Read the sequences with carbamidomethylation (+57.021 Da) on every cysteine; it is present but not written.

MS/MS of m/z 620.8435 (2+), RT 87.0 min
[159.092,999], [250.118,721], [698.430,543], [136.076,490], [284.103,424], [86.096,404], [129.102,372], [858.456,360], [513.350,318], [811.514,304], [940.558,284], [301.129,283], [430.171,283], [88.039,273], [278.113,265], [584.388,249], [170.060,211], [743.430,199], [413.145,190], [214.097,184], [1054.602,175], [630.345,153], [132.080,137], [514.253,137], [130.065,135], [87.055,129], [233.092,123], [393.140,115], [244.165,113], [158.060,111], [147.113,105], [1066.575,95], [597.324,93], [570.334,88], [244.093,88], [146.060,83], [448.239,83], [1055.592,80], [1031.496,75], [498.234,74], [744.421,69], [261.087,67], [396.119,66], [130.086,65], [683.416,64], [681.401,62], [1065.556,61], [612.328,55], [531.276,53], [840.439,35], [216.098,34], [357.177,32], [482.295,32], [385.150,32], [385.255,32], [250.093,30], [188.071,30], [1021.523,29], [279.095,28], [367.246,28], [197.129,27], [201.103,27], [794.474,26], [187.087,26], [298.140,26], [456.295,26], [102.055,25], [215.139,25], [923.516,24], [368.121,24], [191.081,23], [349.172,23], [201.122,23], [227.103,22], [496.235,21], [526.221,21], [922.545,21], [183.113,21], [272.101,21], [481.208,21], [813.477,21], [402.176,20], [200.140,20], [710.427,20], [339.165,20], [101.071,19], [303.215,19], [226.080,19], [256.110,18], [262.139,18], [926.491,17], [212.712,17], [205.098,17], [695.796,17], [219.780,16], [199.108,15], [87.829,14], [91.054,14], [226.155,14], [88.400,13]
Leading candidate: WNEINAPLRK
Confidence: 0.99
Alternative assignments: none in contention
Error: +0.0 ppm | Matched intensity: 49% | Backbone bonds with an ion: 8 of 9 | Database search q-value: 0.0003 | Protein: Enoyl-[acyl-carrier-protein] reductase [NADH] FabI (fabI, O24990) | Protein positions: 208-217 | Precursor neutral mass: 1239.672 Da
What each peak is:
159.092,immonium W
698.430,y6
284.103,b2-NH3
86.096,immonium L/I
129.102,y1-H2O
513.350,y4
811.514,y7
940.558,y8
301.129,b2
430.171,b3
584.388,y5
413.145,b3-NH3
1054.602,y9
87.055,immonium N
147.113,y1
244.093,int NE
130.086,y1-NH3
681.401,y6-NH3
612.328,p-NH3^2
216.098,int NE-CO
357.177,int NEI
367.246,int PLR
102.055,immonium E
922.545,y8-H2O
402.176,a3
339.165,int NEI-H2O
303.215,y2
226.080,int NE-H2O

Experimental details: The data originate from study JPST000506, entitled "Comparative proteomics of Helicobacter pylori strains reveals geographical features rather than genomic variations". Sample details: organism: Helicobacter pylori. enzyme=trypsin.